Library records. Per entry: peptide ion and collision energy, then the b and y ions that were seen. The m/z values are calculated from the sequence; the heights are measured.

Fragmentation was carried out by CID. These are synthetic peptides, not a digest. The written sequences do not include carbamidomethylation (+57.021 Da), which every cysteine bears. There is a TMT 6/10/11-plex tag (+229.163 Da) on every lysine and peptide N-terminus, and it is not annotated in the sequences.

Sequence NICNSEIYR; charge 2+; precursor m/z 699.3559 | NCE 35
```text
338.182 : 0.070 y(2)
344.213 : 0.430 b(1)
451.266 : 0.480 y(3)
457.297 : 0.270 b(2)
527.753 : 0.010 y(8)^2
580.309 : 0.050 y(4)
617.328 : 0.160 b(3)
667.341 : 0.140 y(5)
731.371 : 0.200 b(4)
781.384 : 0.150 y(6)
818.403 : 0.140 b(5)
941.415 : 0.440 y(7)
947.445 : 1.000 b(6)
1054.499 : 0.300 y(8)
1060.529 : 0.530 b(7)
1223.593 : 0.250 b(8)
```

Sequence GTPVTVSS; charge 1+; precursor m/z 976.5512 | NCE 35
```text
287.192 : 0.100 b(1)
388.239 : 0.933 b(2)
485.292 : 0.067 b(3)
584.361 : 0.700 b(4)
589.319 : 0.133 y(6)
685.408 : 1.000 b(5)
784.477 : 0.667 b(6)
871.509 : 0.267 b(7)
```

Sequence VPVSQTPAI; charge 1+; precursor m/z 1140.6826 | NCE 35
```text
329.239 : 0.050 b(1)
401.239 : 0.010 y(4)
426.291 : 0.010 b(2)
525.360 : 0.090 b(3)
612.392 : 0.070 b(4)
740.450 : 0.310 b(5)
812.451 : 0.450 y(8)
841.498 : 1.000 b(6)
1009.588 : 0.170 b(8)
```

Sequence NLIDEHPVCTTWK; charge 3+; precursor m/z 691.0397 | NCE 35
```text
332.205 : 0.060 y(3)^2
344.213 : 0.120 b(1)
376.276 : 0.370 y(1)
457.297 : 0.200 b(2)
462.744 : 0.280 y(5)^2
476.258 : 0.410 b(6)^2
512.278 : 0.010 y(6)^2
524.785 : 0.150 b(7)^2
560.805 : 1.000 y(7)^2
562.355 : 0.700 y(2)
570.381 : 0.220 b(3)
574.319 : 0.500 b(8)^2
629.334 : 0.080 y(8)^2
654.334 : 0.410 b(9)^2
663.403 : 0.510 y(3)
704.858 : 0.020 b(10)^2
751.369 : 0.030 y(10)^2
755.382 : 0.070 b(11)^2
764.450 : 0.520 y(4)
807.911 : 0.020 y(11)^2
814.451 : 0.650 b(5)
848.422 : 0.060 b(12)^2
864.453 : 0.020 y(12)^2
924.481 : 0.950 y(5)
951.510 : 0.940 b(6)
1023.549 : 0.140 y(6)
1120.602 : 0.540 y(7)
```

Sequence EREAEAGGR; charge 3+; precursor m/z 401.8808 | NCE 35
```text
175.119 : 0.192 y(1)
232.140 : 0.038 y(2)
258.161 : 0.308 b(2)^2
289.162 : 0.423 y(3)
322.682 : 0.308 b(3)^2
358.200 : 0.192 b(4)^2
359.213 : 0.231 b(1)
360.199 : 1.000 y(4)
423.215 : 0.538 y(8)^2
458.240 : 0.192 b(6)^2
486.751 : 0.500 b(7)^2
489.242 : 0.346 y(5)
515.314 : 0.923 b(2)
560.279 : 0.269 y(6)
689.321 : 0.154 y(7)
```